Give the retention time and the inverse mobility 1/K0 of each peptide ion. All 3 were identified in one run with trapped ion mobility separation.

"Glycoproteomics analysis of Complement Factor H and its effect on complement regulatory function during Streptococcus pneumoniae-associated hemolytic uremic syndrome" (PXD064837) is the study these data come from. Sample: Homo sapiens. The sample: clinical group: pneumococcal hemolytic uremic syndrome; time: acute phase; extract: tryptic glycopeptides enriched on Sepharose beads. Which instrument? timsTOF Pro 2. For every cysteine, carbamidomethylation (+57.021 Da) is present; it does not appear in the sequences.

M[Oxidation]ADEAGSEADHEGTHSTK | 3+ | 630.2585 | 1.0 min | 0.857
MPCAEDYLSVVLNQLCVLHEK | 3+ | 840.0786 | 22.6 min | 1.062
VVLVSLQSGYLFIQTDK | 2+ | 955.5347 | 18.6 min | 1.122